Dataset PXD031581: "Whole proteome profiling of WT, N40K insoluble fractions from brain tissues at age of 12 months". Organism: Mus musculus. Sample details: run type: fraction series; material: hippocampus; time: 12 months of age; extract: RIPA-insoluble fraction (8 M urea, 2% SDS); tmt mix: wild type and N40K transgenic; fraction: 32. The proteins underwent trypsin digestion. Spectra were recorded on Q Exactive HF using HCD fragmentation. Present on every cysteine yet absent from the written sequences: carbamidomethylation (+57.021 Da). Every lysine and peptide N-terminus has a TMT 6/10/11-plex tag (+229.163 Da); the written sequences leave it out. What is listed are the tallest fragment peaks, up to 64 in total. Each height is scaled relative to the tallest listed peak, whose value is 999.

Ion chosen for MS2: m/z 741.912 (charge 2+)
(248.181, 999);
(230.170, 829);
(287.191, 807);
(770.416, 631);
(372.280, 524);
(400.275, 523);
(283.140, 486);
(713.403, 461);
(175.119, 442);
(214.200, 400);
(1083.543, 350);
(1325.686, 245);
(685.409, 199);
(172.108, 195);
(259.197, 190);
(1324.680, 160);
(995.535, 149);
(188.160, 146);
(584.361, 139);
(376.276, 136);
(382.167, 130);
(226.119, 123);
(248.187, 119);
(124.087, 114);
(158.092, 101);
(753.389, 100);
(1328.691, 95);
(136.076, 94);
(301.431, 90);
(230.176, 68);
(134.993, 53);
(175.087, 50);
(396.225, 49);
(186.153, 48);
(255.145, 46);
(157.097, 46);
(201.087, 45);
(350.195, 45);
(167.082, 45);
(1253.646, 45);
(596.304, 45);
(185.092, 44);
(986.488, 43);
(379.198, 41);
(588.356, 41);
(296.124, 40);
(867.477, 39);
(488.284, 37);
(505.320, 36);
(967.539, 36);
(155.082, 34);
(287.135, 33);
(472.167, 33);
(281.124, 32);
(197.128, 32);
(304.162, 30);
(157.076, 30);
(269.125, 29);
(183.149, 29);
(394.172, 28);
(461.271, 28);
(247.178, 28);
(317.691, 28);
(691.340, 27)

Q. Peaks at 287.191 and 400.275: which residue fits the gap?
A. Subtraction gives 113.084, which matches the residue mass of leucine or isoleucine (L/I) (113.084).

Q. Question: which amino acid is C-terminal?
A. Residue: arginine (R).

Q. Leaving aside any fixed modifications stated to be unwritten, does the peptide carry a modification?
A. None to report.

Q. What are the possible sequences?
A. GLPSEPGQLAER
ID confidence: 0.99

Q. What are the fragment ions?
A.
| m/z | ion |
|---|---|
| 175.119 | y1 +R |
| 304.162 | y2 +E |
| 488.284 | y4 +LA |
| 770.416 | y7 +PGQ |
| 986.488 | y9 +SE |
| 1083.543 | y10 +P |
| 287.191 | b1 +G |
| 400.275 | b2 +L |
| 584.361 | b4 +PS |
| 713.403 | b5 +E |
| 867.477 | b7 +PG |
| 995.535 | b8 +Q |
| 158.092 | y1-NH3 |
| 287.135 | y2-NH3 |
| 753.389 | y7-NH3 |
| 259.197 | a1 |
| 372.280 | a2 |
| 685.409 | a5 |
| 967.539 | a8 |
| 155.082 | internal PG |
| 157.097 | internal PS-CO |
| 167.082 | internal PS-H2O |
| 185.092 | internal PS |
| 201.087 | internal AE |
| 283.140 | internal PGQ |
| 396.225 | internal PGQL |
| 596.304 | internal PGQLAE |
| 230.170 | cleaved tag |